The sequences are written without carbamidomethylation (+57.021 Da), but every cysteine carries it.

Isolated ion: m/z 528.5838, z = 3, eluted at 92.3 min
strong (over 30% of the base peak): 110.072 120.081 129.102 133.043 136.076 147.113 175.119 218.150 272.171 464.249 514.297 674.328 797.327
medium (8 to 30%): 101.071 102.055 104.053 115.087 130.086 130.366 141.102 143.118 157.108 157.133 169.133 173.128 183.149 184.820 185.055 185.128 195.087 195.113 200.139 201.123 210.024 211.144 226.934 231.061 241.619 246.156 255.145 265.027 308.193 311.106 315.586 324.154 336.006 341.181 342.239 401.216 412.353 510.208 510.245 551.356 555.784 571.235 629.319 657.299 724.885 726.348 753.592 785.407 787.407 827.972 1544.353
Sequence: DDDKPPEICLEPR (99%)
Chemical formula: C66H106N18O25S | Explained intensity: 34% | Backbone bonds with an ion: 9 of 12 | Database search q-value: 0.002 | Species: Homo sapiens
Identified fragments: y5 (674.328), y2 (272.171), y4 (514.297), b7 (797.327), y1 (175.119), immonium C(cam) (133.043), int(PPE) (324.154), immonium E (102.055), y9^2 (555.784), y6 (787.407), y2-NH3 (255.145), b2 (231.061), y3 (401.216), b5 (571.235), int(DKP) (341.181), y5-NH3 (657.299), y12-NH3^2 (726.348), y1-H2O (157.108)

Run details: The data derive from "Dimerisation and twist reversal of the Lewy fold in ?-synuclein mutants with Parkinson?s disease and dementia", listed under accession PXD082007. The material is from Homo sapiens. The digest was prepared with trypsin. How were the ions fragmented? By HCD.